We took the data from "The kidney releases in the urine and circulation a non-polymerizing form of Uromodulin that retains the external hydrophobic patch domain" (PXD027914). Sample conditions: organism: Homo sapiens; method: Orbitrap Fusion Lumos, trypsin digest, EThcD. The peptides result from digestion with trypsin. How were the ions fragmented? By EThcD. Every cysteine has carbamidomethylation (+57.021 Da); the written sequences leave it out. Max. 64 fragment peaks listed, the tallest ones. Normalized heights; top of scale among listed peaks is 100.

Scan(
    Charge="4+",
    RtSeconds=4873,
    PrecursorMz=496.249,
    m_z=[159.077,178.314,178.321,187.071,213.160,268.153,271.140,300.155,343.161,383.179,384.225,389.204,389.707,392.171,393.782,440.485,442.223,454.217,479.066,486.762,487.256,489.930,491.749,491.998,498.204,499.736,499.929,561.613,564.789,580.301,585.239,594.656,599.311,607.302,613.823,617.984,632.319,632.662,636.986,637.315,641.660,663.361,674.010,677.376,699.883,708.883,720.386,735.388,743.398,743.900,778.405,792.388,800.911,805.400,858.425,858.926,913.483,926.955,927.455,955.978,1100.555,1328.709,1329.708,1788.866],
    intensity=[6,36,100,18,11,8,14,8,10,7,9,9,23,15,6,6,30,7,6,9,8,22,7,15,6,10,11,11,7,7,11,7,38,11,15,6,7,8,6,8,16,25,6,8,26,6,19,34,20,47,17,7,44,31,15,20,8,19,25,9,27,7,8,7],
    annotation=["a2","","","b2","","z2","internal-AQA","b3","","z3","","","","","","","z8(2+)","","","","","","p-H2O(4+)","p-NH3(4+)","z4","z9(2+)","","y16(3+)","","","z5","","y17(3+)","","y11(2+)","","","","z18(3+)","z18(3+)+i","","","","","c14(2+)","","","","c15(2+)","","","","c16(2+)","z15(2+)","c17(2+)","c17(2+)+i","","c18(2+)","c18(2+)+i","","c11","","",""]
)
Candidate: GELGEAQAVLDAVKSDDHK
Conf.: almost certain
Modifications: none
Chemical formula: C83H136N24O32
Explained intensity: 44%
Cleavages seen: 12 of 18
Precursor neutral mass: 1980.967 Da